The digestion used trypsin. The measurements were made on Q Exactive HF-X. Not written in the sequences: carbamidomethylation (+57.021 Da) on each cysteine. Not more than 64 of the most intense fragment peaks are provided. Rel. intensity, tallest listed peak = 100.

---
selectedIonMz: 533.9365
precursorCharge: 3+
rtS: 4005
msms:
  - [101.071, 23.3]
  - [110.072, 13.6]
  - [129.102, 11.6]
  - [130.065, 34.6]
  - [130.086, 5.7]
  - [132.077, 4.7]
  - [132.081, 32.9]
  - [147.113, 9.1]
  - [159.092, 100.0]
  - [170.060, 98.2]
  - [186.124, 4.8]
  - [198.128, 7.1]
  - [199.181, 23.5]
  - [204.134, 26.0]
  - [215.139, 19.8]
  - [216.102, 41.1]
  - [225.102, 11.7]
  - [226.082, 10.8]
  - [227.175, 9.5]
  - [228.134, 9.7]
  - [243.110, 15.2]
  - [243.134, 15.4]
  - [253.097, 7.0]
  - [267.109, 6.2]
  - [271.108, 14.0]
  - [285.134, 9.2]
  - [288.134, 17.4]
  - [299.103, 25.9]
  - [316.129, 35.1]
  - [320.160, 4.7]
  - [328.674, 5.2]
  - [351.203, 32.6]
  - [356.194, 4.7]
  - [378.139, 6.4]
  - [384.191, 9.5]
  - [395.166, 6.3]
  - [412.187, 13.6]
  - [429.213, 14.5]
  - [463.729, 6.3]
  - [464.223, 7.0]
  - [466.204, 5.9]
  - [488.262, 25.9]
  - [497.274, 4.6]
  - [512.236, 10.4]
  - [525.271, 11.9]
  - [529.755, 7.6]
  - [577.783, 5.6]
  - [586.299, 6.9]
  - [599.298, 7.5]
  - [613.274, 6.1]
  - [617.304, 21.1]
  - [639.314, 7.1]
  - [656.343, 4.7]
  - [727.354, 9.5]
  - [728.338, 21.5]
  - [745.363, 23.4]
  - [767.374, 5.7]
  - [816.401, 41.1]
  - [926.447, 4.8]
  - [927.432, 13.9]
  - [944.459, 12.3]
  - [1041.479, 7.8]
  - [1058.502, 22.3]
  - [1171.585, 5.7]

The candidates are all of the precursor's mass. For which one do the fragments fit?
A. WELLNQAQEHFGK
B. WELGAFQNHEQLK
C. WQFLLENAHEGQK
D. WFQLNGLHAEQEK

Answer: A
Series b and y, matched ions: 16 for A, 6 for B, 2 for C and 2 for D.

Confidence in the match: 99%
Annotated peaks:
mz,ion
101.071,immonium Q
110.072,immonium H
129.102,y1-H2O
130.086,y1-NH3
147.113,y1
159.092,immonium W
186.124,y2-H2O
199.181,internal LL-CO
204.134,y2
215.139,internal EL-CO
227.175,internal LL
228.134,internal LN
243.110,internal NQ
243.134,internal EL
267.109,internal EH
285.134,internal HF
288.134,a2
316.129,b2
351.203,y3
356.194,internal LNQ
395.166,internal QEH
429.213,b3
463.729,y8-H2O(2+)
464.223,y8-NH3(2+)
466.204,internal AQEH
488.262,y4
529.755,y9(2+)
577.783,y10-NH3(2+)
586.299,y10(2+)
599.298,y5-H2O
617.304,y5
639.314,b5-NH3
656.343,b5
727.354,b12(2+)
728.338,y6-NH3
745.363,y6
767.374,b6-NH3
816.401,y7
926.447,y8-H2O
927.432,y8-NH3
944.459,y8
1041.479,y9-NH3
1058.502,y9
1171.585,y10